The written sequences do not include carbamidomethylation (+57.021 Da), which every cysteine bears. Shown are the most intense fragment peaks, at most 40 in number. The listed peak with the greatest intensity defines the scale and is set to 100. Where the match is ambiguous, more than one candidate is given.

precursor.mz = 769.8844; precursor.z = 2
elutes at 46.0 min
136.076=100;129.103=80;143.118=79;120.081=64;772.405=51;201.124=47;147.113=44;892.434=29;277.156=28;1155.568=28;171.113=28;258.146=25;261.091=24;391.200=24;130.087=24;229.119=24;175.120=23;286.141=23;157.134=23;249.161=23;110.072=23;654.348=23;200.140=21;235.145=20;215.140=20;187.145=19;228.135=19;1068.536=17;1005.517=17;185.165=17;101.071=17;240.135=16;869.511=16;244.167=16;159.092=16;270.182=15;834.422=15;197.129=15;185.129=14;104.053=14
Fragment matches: [(147.113, "y1 +K"), (244.167, "y2 +P"), (892.434, "y8"), (1005.517, "y9 +L"), (171.113, "b2 +IG"), (258.146, "b3 +S"), (129.103, "y1-H2O"), (130.087, "y1-NH3"), (240.135, "b3-H2O"), (143.118, "a2"), (391.200, "LGYG internal"), (110.072, "imm(H)"), (120.081, "imm(F)"), (136.076, "imm(Y)")]
First choice: IGSFELGYGFHSPK 90%
Modifications: none
Chemical formula: C73H103N17O20
Error: -1.5 ppm
Share of listed intensity explained: 50%
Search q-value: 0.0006
Residues whose order the peaks leave open: I1-G2, F4-E5, G7-S12
Likely interfering peptide: GIDIKDKVVAISGSGNVATYTAK/3 at m/z 769.76, with b3 286.141, y6 654.348, b8 869.511, y11 1068.536, y12 1155.568

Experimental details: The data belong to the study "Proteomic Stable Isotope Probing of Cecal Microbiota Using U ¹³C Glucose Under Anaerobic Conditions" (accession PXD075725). Proteins extracted from anaerobic cultures, FASP trypsin digestion (30 kDa filters), desalted; 1 µg peptides on XSelect CSH C18 nanoLC, 90 min gradient, Orbitrap Fusion DDA, HCD MS2 at 30,000 resolution, 5 m/z isolation window. Sample conditions: organism: mouse cecal microbiota; treatment: 100% U-13C glucose labelling; medium: deoxygenated M9 medium with 0.3 g/L sodium thioglycolate; setting: anaerobic incubation. The sample was digested using trypsin. The mass spectrometer used was Orbitrap Fusion Lumos, with HCD as the fragmentation method.